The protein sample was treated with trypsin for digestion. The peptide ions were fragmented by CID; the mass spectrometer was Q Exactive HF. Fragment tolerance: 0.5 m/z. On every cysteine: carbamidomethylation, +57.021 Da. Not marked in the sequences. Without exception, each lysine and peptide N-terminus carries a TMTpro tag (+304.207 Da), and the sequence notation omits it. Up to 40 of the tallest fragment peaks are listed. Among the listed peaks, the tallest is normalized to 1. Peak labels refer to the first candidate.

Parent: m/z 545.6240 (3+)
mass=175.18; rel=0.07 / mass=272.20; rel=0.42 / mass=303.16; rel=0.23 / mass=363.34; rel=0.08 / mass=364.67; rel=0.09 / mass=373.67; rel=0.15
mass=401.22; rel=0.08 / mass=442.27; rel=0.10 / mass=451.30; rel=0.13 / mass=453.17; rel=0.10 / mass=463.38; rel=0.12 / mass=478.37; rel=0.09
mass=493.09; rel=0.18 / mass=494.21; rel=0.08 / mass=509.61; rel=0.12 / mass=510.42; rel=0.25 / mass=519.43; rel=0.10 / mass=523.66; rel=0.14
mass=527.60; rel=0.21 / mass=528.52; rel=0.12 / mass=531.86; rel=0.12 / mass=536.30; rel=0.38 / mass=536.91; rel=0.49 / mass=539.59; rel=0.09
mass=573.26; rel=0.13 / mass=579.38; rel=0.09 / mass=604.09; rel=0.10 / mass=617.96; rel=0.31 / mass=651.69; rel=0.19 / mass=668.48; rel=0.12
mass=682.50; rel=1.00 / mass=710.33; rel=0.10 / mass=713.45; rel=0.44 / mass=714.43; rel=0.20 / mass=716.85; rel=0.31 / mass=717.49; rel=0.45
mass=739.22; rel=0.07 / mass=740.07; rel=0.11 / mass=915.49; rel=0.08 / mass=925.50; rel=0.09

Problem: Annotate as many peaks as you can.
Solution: 175.18 -> y1, 272.20 -> y2, 401.22 -> y3, 573.26 -> y5, 710.33 -> y6, 442.27 -> b1, 668.48 -> b3, 363.34 -> b4++, 925.50 -> b6, 463.38 -> b6++, 617.96 -> b9++, 682.50 -> b10++, 531.86 -> b7++ or y10-H2O++

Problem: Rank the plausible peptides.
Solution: HLLGAEHGDEPR (0.99)

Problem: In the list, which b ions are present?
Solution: b1, b3, b4, b6, b9 and b10.

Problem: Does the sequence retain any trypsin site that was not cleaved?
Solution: It has none.